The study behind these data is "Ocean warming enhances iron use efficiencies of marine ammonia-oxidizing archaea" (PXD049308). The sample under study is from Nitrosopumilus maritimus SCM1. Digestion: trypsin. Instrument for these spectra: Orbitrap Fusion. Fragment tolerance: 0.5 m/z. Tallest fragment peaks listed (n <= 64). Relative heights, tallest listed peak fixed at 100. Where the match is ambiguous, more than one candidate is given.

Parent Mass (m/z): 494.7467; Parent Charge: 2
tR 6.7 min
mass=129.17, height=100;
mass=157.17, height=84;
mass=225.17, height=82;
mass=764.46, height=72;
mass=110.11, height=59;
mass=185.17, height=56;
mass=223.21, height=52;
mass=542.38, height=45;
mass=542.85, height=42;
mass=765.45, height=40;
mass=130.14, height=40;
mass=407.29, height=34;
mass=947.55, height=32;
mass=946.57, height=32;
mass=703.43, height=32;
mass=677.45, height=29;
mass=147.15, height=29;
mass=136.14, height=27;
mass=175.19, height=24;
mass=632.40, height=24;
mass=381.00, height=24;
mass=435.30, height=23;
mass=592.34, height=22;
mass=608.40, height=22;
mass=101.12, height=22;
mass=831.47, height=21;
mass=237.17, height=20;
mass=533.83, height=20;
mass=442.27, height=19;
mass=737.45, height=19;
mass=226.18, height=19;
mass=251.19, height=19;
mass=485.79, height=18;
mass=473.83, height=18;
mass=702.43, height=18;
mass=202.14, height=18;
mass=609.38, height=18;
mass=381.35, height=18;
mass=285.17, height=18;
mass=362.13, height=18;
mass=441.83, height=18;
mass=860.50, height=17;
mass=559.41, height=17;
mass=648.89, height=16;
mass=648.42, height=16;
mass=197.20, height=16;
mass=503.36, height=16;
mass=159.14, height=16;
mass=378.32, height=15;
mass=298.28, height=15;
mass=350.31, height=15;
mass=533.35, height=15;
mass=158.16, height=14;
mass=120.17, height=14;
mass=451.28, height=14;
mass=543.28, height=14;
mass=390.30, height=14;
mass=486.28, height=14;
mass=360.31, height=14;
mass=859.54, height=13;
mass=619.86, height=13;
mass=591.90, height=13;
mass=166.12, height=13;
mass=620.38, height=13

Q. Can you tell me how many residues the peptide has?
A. 8 amino acid residues.

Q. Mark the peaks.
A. y1 +R (175.19), y3 +PY (435.30), y5 +LE (677.45), y6 +S (764.46), y7(2+) +H (451.28), b2 +SH (225.17), y1-H2O (157.17), b4-H2O (407.29), a2 (197.20), precursor-H2O(2+) (485.79), imm(H) (110.11), imm(Y) (136.14), y6 iso1 (765.45)

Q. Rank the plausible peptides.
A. SHSLEPYR
Conf.: very strong, 98%
Alternatives: none close

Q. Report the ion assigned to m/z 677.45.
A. Peak at m/z 677.45, assigned y5: the last 5 residues (LEPYR), charge 1+.

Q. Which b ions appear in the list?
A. b2.

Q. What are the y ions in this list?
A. y1, y3, y5, y6 and y7.